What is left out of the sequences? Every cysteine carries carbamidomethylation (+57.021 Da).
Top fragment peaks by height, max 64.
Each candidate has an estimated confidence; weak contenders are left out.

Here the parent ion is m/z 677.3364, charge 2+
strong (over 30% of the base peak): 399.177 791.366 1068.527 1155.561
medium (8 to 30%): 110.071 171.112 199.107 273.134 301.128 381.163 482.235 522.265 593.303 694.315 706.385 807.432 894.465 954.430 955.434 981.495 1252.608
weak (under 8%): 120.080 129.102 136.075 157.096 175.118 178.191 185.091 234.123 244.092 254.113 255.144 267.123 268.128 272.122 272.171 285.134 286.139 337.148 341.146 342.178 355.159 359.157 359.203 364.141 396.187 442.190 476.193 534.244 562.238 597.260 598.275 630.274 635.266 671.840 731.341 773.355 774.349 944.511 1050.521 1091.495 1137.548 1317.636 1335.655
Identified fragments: 175.118 y1+, 272.171 y2+, 359.203 y3+, 522.265 y4+, 593.303 y5+, 706.385 y6+, 807.432 y7+, 894.465 y8+, 981.495 y9+, 1068.527 y10+, 1155.561 y11+, 1252.608 y12+, 199.107 b2+, 286.139 b3+, 255.144 y2-NH3+, 342.178 y3-NH3+, 1050.521 y10-H2O+, 1137.548 y11-H2O+, 268.128 b3-H2O+, 355.159 b4-H2O+, 442.190 b5-H2O+, 630.274 b7-H2O+, 171.112 a2+, 157.096 internal PS-CO, 185.091 internal PS, 254.113 internal PSS-H2O, 272.122 internal PSS, 359.157 internal PSSS, 136.075 immonium Y
Putative peptide: TPSSSSTLAYSPR
Probability correct: 99%
PTMs: none | Chemical formula: C57H92N16O22 | Monoisotopic mass: 1352.6572 Da | Precursor error: +0.8 ppm | Explained intensity: 44% | Bond coverage: 12 of 12 | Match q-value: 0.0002

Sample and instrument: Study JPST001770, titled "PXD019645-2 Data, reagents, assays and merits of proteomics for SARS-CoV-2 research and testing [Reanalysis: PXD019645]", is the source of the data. Digestion was done with trypsin. The experiment used Orbitrap Fusion Lumos as its mass spectrometer.